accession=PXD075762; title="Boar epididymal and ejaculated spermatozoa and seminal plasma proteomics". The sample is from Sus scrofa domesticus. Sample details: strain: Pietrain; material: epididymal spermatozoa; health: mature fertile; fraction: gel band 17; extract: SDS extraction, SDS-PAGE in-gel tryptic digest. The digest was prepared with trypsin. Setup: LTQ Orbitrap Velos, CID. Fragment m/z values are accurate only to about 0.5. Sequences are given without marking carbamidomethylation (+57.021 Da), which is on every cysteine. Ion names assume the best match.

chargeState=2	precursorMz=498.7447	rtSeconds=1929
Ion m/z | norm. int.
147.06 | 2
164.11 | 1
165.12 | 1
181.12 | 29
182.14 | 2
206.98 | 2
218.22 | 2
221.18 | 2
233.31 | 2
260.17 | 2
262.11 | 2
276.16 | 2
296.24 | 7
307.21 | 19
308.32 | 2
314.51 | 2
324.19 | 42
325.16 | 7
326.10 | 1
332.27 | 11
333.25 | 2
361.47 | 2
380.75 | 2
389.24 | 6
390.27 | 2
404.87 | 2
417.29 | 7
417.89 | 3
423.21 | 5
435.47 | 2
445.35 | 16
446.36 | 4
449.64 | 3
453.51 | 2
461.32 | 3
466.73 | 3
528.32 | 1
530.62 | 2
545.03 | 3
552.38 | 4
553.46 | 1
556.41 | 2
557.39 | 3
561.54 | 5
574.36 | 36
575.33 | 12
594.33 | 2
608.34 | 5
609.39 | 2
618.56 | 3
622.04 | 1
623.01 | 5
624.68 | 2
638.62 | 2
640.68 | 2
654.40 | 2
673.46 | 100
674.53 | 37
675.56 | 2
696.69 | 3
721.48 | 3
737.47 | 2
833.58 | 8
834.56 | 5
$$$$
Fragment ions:
  218.22 y2 +AK
  332.27 y3 +N
  445.35 y4 +I
  574.36 y5 +E
  673.46 y6 +V
  833.58 y7 +C
  417.29 y7 2+
  324.19 b2 +YC
  423.21 b3 +V
  552.38 b4 +E
  557.39 y5-NH3
  307.21 b2-NH3
  296.24 a2
  446.36 y4 isotope
  553.46 b4 isotope
  575.33 y5 isotope
  674.53 y6 isotope
  834.56 y7 isotope
Matches:
1. YCVEINAK: 99%
Chemical formula: C43H69N11O14S
Calculated mass: 995.4746 Da
Cleavages seen: 6 of 7